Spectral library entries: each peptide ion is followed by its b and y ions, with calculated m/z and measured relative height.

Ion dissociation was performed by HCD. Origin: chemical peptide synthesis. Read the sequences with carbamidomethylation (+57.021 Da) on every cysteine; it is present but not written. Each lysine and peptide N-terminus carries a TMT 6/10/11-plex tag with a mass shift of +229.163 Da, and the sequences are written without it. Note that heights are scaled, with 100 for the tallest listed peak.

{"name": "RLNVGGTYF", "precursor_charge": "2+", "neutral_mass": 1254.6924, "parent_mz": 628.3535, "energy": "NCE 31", "data": [[166.086, 23, "y1"], [329.150, 30, "y2"], [356.737, 3, "b4(2+)"], [385.248, 7, "b5(2+)"], [386.271, 7, "b1"], [413.758, 10, "b6(2+)"], [464.282, 63, "b7(2+)"], [545.814, 100, "b8(2+)"], [613.398, 6, "b3"], [712.467, 6, "b4"], [769.488, 7, "b5"], [826.510, 17, "b6"], [927.557, 56, "b7"], [1090.621, 15, "b8"]]}

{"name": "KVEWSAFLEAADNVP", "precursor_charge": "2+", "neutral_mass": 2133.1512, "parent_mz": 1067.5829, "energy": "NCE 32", "data": [[116.071, 6, "y1"], [215.139, 3, "y2"], [587.428, 6, "b1"], [653.882, 39, "b7(2+)"], [686.497, 4, "b2"], [710.424, 41, "b8(2+)"], [774.945, 92, "b9(2+)"], [810.464, 68, "b10(2+)"], [815.539, 8, "b3"], [845.982, 26, "b11(2+)"], [903.496, 100, "b12(2+)"], [960.517, 67, "b13(2+)"], [1010.051, 37, "b14(2+)"], [1088.651, 4, "b5"], [1159.688, 8, "b6"], [1306.756, 12, "b7"], [1419.840, 9, "b8"], [1548.883, 7, "b9"]]}

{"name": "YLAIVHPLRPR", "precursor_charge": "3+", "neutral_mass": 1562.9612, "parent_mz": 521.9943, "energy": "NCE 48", "data": [[175.119, 15, "y1"], [272.172, 16, "y2"], [319.708, 10, "y5(2+)"], [388.238, 2, "y6(2+)"], [393.234, 35, "b1"], [506.318, 54, "b2"], [541.357, 2, "y4"], [577.355, 100, "b3"], [638.410, 17, "y5"], [690.439, 31, "b4"], [775.469, 3, "y6"], [789.507, 5, "b5"], [874.537, 2, "y7"]]}

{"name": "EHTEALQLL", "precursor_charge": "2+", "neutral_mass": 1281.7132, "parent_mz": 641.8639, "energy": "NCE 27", "data": [[132.102, 2, "y1"], [245.186, 7, "y2"], [363.685, 3, "b4(2+)"], [373.245, 3, "y3"], [399.203, 24, "b5(2+)"], [455.745, 20, "b6(2+)"], [496.272, 1, "b2"], [519.775, 100, "b7(2+)"], [576.317, 24, "b8(2+)"], [726.362, 3, "b4"], [797.399, 5, "b5"], [910.483, 11, "b6"], [1038.542, 5, "b7"]]}

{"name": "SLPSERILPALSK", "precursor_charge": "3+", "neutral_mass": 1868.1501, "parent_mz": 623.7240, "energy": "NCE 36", "data": [[317.202, 23, "b1"], [372.744, 24, "y5(2+)"], [376.276, 20, "y1"], [430.286, 39, "b2"], [450.261, 56, "b6(2+)"], [463.308, 25, "y2"], [506.803, 15, "b7(2+)"], [563.345, 28, "b8(2+)"], [563.879, 22, "y8(2+)"], [576.392, 19, "y3"], [703.932, 15, "b11(2+)"], [720.443, 59, "y11(2+)"], [743.414, 13, "b5"], [744.482, 100, "y5"], [776.985, 24, "y12(2+)"], [970.650, 11, "y7"]]}